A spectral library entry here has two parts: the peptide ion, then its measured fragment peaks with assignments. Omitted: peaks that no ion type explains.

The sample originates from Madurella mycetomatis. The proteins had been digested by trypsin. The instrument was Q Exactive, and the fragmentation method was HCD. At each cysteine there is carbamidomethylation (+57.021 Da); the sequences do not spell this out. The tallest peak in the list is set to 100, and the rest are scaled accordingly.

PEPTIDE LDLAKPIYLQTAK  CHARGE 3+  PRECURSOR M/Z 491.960
147.113/48 = y1
200.139/60 = y2-H2O
201.124/100 = a2
218.150/17 = y2
229.118/57 = b2
319.197/32 = y3
374.208/54 = internal-PIY
430.230/17 = y4-NH3
447.257/24 = y4
487.292/19 = internal-PIYL
560.340/28 = y5
723.401/36 = y6
836.485/19 = y7
933.540/69 = y8
P(correct): 99%

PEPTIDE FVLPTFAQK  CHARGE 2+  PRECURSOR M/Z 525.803
147.114/7 = y1
219.149/100 = a2
247.144/29 = b2
257.160/10 = y2-H2O
328.166/8 = internal-PTF-H2O
346.174/10 = internal-PTF
346.210/10 = y3
417.211/13 = internal-PTFA
493.274/19 = y4
594.320/10 = y5
691.375/37 = y6
804.466/14 = y7
P(correct): 99%

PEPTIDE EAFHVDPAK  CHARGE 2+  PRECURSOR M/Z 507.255
147.113/72 = y1
173.092/39 = a2
200.139/14 = y2-H2O
201.087/25 = b2
201.123/16 = y2-NH3
218.150/44 = y2
315.203/100 = y3
333.679/17 = y6^2
352.162/52 = internal-HVD
430.232/15 = y4
467.201/23 = b4-H2O
485.216/22 = b4
499.229/21 = internal-FHVD
666.348/16 = y6
681.302/37 = b6-H2O
699.308/26 = b6
P(correct): 99%